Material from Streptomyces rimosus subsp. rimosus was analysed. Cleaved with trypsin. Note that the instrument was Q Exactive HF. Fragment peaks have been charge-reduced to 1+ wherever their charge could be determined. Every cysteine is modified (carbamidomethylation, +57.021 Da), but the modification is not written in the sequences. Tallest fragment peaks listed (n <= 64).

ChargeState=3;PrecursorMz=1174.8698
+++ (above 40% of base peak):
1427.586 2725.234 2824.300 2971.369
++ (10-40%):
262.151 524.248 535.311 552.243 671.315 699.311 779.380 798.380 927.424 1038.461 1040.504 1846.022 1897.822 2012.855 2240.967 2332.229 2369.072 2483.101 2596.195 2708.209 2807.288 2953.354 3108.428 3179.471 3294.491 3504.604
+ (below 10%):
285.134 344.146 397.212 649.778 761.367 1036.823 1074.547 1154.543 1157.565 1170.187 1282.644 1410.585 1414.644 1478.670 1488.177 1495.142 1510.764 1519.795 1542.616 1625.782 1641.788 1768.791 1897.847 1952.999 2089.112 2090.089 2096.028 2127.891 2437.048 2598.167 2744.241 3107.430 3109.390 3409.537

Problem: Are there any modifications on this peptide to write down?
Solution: No, there is none to report.

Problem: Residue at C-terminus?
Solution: Arginine (R)

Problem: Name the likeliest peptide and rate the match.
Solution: LDDAHFVELNKLDDELLDEMESGDEDGFRR
Certainty: 0.99
Next best: nothing close

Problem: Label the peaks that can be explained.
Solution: 285.134: int(HF), 344.146: b3, 524.248: a5, 535.311: y4, 552.243: b5, 649.778: y11²⁺, 671.315: a6, 699.311: b6, 761.367: y6-H2O, 779.380: y6, 798.380: b7, 927.424: b8, 1038.461: y9, 1040.504: b9, 1154.543: b10, 1282.644: b11, 1427.586: y12, 1510.764: b13, 1542.616: y13, 1625.782: b14, 1768.791: y15, 1897.822: y16, 2012.855: y17, 2096.028: b18, 2127.891: y18, 2240.967: y19, 2369.072: y20, 2483.101: y21, 2596.195: y22, 2708.209: y23-NH3, 2725.234: y23, 2744.241: b24, 2807.288: y24-NH3, 2824.300: y24, 2953.354: y25-H2O, 2971.369: y25, 3108.428: y26, 3179.471: y27, 3294.491: y28, 3409.537: y29

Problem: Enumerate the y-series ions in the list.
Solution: y4, y6, y9, y11, y12, y13, y15, y16, y17, y18, y19, y20, y21, y22, y23, y24, y25, y26, y27, y28 and y29.

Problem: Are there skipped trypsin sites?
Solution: 2 missed: after K11 and R29.

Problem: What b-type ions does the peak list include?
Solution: b3, b5, b6, b7, b8, b9, b10, b11, b13, b14, b18 and b24.